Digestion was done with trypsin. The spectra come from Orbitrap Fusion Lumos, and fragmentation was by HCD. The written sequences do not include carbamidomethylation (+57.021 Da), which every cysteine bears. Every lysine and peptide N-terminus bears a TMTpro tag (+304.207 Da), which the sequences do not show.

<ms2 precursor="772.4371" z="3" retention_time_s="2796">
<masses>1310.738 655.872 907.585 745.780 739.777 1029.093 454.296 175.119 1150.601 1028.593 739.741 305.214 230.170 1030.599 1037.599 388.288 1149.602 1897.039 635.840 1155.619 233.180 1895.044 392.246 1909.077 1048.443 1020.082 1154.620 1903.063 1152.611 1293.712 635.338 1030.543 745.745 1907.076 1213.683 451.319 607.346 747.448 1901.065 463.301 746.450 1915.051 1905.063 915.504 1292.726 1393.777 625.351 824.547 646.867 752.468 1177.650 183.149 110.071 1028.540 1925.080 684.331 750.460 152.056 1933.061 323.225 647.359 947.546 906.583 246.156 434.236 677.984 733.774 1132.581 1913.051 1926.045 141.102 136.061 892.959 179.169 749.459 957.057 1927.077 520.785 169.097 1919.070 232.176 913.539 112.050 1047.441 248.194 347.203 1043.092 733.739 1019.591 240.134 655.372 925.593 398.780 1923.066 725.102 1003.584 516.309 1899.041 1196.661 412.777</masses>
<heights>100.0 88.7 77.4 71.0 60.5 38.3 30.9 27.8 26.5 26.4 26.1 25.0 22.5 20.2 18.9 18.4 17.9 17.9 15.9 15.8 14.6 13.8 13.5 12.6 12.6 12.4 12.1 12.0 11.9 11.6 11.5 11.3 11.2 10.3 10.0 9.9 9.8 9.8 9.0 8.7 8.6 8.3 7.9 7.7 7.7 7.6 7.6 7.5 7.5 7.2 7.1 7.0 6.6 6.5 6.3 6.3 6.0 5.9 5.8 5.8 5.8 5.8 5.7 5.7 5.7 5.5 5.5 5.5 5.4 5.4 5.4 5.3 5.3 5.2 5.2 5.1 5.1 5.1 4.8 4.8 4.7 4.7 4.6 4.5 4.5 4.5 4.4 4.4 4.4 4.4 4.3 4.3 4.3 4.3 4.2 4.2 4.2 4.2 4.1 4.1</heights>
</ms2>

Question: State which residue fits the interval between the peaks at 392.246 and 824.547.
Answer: Peak-to-peak difference 432.301; matches lysine (K) with a TMTpro tag, residue mass 432.302.

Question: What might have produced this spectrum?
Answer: SKT(ph)PPKSYSTAR
Est. probability: 0.99

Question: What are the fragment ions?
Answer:
| m/z | ion |
|---|---|
| 175.119 | y1 |
| 246.156 | y2 |
| 305.214 | tag ion |
| 347.203 | y3 |
| 392.246 | b1 |
| 412.777 | b2++ |
| 434.236 | y4 |
| 454.296 | b3-H3PO4++ |
| 607.346 | y8++ |
| 646.867 | y9-H2O++ |
| 647.359 | y9-NH3++ |
| 655.872 | y9++ |
| 684.331 | y6 |
| 739.777 | p-H3PO4+++ |
| 824.547 | b2 |
| 907.585 | b3-H3PO4 |
| 913.539 | y11-H3PO4++ |
| 1196.661 | y8-NH3 |
| 1213.683 | y8 |
| 1292.726 | y9-H2O |
| 1293.712 | y9-NH3 |
| 1310.738 | y9 |
| 1393.777 | y10-H3PO4 |

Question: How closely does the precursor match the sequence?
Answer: The calculated m/z equals 772.4362; accordingly, the error equals +1.2 ppm.